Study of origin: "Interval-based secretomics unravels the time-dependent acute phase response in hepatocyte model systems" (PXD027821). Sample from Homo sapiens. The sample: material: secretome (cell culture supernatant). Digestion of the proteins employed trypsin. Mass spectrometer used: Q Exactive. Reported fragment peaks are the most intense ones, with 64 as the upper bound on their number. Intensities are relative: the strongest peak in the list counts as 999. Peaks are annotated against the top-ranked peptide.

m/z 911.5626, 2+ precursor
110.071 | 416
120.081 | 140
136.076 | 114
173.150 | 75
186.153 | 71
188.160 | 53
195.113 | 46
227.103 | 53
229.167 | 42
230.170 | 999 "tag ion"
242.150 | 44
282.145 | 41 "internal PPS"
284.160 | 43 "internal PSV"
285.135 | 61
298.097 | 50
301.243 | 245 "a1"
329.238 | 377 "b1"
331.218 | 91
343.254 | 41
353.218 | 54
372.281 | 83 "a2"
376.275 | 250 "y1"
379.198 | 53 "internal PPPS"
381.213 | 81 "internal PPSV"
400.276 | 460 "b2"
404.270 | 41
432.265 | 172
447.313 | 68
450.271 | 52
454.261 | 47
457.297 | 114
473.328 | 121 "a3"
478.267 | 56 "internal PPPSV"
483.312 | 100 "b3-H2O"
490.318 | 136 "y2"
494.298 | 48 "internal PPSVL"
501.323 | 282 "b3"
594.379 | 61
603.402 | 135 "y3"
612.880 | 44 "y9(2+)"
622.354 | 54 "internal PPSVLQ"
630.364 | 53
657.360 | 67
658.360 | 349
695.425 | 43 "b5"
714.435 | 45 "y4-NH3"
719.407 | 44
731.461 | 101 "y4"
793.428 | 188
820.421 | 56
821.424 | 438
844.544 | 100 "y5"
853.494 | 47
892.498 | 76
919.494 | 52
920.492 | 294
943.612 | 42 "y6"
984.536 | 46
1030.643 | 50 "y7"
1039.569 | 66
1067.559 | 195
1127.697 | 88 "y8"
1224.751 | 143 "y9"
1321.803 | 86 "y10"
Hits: {"[TMT6plex]-VATPPPSVLQLNK[TMT6plex]": "high, 99%"}
Modified residues: a TMT 6/10/11-plex tag on the N-terminus and a TMT 6/10/11-plex tag on K13
Molecular formula: C78[13C]8H146N18[15N]2O22
Calculated monoisotopic mass: 1821.1130 Da
Intensity explained: 53%
Cleavages seen: 12 of 12
Protein match: Tensin-3 (TNS3, Q68CZ2)
Protein positions: 1212-1224
Measured neutral mass: 1821.111 Da